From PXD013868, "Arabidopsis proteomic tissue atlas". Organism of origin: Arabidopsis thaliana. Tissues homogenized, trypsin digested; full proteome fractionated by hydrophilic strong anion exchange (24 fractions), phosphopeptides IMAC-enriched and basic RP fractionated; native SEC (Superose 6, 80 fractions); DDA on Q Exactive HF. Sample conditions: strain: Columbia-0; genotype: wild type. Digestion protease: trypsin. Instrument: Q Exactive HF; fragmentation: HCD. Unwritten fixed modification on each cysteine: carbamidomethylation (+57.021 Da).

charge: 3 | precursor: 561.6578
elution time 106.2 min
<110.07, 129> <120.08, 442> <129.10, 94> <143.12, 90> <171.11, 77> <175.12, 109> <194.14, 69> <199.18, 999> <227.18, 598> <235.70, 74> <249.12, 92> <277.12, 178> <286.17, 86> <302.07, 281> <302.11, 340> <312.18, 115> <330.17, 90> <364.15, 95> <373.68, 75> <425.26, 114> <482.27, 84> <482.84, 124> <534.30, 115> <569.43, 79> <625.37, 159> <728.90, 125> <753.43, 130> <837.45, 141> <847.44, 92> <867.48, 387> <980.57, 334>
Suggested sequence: ILFESILNQSLLHR
Est. probability: 99%
Competing matches: none
Elemental formula: C77H127N21O21
Precursor mass error: +0.0 ppm
Intensity explained: 69%
Cleavages seen: 8 of 13
From protein: Origin of replication complex subunit 5 (ORC5, Q6EWX0)
Species: Arabidopsis thaliana
Order not fixed by the main ion series: F3-I6, S10-L11
Peak annotations: {"imm. H": 110.07, "imm. F": 120.08, "y1": 175.12, "a2": 199.18, "b2": 227.18, "internal FE-CO": 249.12, "internal FE": 277.12, "y2": 312.18, "internal ESI": 330.17, "y3": 425.26, "y8-NH3^2": 482.27, "y5": 625.37, "y12^2": 728.90, "y6": 753.43, "y7": 867.48, "y8": 980.57}